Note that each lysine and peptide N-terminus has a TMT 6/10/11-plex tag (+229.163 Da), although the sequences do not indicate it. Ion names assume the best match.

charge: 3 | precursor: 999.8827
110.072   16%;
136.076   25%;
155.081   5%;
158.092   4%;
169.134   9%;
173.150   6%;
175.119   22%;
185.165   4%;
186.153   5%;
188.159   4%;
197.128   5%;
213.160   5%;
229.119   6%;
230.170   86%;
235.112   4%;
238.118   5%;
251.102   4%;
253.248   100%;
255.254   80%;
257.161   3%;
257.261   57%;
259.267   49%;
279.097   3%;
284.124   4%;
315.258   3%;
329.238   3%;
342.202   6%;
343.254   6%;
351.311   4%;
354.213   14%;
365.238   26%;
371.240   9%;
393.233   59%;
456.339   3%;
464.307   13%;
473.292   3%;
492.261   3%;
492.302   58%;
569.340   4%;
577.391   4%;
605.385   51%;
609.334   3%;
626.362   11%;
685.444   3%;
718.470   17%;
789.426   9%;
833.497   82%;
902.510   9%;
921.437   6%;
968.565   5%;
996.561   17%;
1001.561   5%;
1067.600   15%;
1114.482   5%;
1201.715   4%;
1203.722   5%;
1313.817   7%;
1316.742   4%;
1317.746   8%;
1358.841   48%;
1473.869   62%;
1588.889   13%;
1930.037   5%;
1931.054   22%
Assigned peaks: 175.12 is y1 +R, 371.24 is y3 +PV, 569.34 is y5 +PT, 626.36 is y6 +G, 789.43 is y7 +Y, 902.51 is y8 +L, 1358.84 is y10 +KV, 1473.87 is y11 +D, 1588.89 is y12 +N(+0.98), 1931.05 is y16, 393.23 is b1 +Y, 492.30 is b2 +V, 605.39 is b3 +L, 718.47 is b4 +L, 833.50 is b5 +D, 996.56 is b6 +Y, 1067.60 is b7 +A, 158.09 is y1-NH3, 257.16 is y2-NH3, 354.21 is y3-NH3, 609.33 is y6-NH3, 365.24 is a1, 464.31 is a2, 577.39 is a3, 968.57 is a6, 155.08 is int PG, 169.13 is int PV-CO, 185.17 is int VL-CO, 197.13 is int PV, 213.16 is int VL, 229.12 is int LD, 251.10 is int DY-CO, 279.10 is int DY, 342.20 is int LLD, 473.29 is int DK, 685.44 is int DKVL, 136.08 is immonium Y, 230.17 is cleaved tag
Proposed peptide: YVLLDYAPGTSN(+0.98)DKVLYGPTPVR
Estimated probability: 99%
Modifications: deamidation on N12 | Formula: C133[13C]8H219N29[15N]2O40 | Error: -0.1 ppm | Explained intensity: 65% | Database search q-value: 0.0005 | Measured neutral mass: 2996.626 Da | Stretches of unproven order: P8-S11, K14-V15, P19-T20, P21-V22

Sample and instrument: Sample: Lathyrus oleraceus subsp. oleraceus. Recorded for this sample: material: seed protein isolate. The protease here was trypsin. The measurements were made on Q Exactive.